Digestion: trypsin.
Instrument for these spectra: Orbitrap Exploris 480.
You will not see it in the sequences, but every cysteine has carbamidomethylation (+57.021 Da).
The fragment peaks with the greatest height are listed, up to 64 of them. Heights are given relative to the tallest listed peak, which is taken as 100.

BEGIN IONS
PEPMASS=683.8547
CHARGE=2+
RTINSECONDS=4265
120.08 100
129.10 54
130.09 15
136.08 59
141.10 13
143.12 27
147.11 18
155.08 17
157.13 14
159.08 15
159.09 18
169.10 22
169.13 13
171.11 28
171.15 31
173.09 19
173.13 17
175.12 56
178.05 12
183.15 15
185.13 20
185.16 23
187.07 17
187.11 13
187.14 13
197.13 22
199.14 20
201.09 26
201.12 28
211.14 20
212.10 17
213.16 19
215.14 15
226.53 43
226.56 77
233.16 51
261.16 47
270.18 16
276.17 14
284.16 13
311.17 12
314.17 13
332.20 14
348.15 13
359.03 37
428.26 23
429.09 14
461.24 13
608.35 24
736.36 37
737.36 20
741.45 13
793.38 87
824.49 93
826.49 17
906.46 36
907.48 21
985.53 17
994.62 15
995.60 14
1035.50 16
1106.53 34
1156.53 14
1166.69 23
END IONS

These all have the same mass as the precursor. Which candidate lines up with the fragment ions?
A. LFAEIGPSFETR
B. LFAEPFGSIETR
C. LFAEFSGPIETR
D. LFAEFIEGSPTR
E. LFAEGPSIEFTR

A, sequence LFAEIGPSFETR. Match counts for b and y ions: 10 for A, 8 for B, 8 for C, 8 for D and 8 for E.

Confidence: confident, 99%
Fragment ions: 175.12 is y1, 276.17 is y2, 736.36 is y6, 793.38 is y7, 906.46 is y8, 1035.50 is y9, 1106.53 is y10, 261.16 is b2, 332.20 is b3, 461.24 is b4, 233.16 is a2, 348.15 is internal FAE, 120.08 is imm(F)